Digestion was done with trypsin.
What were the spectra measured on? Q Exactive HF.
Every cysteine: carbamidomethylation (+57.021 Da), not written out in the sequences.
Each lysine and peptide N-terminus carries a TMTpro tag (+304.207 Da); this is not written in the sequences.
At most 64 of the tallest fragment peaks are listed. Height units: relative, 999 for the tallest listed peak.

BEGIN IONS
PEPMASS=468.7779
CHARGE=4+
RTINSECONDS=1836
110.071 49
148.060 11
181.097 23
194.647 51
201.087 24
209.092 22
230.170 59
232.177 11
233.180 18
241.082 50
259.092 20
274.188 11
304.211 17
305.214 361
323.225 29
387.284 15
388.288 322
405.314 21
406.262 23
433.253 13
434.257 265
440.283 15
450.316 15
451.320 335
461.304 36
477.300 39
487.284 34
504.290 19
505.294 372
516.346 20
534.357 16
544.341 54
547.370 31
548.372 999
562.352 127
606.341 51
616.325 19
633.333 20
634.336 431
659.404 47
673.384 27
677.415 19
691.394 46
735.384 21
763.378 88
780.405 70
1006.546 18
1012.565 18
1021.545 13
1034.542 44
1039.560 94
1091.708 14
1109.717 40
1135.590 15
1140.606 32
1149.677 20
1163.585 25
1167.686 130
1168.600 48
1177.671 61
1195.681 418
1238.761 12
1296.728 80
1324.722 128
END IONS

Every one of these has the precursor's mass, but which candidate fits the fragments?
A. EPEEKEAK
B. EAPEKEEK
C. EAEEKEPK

C, i.e. EAEEKEPK.

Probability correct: 0.99
Annotation: 451.320: y1, 548.372: y2, 677.415: y3, 1109.717: y4, 1238.761: y5, 434.257: b1, 505.294: b2, 634.336: b3, 763.378: b4, 1195.681: b5, 1324.722: b6, 659.404: y3-H2O, 1091.708: y4-H2O, 487.284: b2-H2O, 616.325: b3-H2O, 1177.671: b5-H2O, 406.262: a1, 477.300: a2, 606.341: a3, 735.384: a4, 1167.686: a5, 1296.728: a6, 201.087: internal AE, 241.082: internal EE-H2O, 259.092: internal EE, 534.357: internal EK-CO, 544.341: internal EK-H2O, 562.352: internal EK, 673.384: internal EEK-H2O, 691.394: internal EEK, 305.214: cleaved tag